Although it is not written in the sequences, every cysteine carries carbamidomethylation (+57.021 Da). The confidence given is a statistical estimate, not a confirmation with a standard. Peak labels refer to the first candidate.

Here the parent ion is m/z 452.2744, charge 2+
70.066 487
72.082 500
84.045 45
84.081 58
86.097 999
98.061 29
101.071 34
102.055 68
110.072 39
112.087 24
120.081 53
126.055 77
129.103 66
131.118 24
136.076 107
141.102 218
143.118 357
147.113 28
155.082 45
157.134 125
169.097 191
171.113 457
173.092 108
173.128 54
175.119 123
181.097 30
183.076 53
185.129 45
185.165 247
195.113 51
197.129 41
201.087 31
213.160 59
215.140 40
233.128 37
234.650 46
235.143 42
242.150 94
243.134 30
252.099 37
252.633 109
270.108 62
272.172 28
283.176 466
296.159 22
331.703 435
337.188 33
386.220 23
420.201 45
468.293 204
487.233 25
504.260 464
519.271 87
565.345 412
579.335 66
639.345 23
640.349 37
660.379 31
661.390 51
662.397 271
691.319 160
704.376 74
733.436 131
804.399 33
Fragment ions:
72.08,imm V
70.07,imm P
283.18,y5^2
171.11,b2
331.70,y6^2
565.35,y5
143.12,a2
662.40,y6
141.10,int AP-CO
468.29,y4
169.10,int AP
733.44,y7
175.12,y1
242.15,b3
195.11,int PP
234.65,y4^2
197.13,int PV
272.17,y2
112.09,imm R-NH3
Sequences that fit:
  AVAPPPVPR	80%
Observed mass: 902.534 Da

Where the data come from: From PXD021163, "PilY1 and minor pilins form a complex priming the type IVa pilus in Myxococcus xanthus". Sampled organism(s): Myxococcus xanthus DK 1622. Conditions of this sample: strain: DK1622 derivative. The proteins underwent trypsin digestion. Tandem mass spectra were obtained on Q Exactive.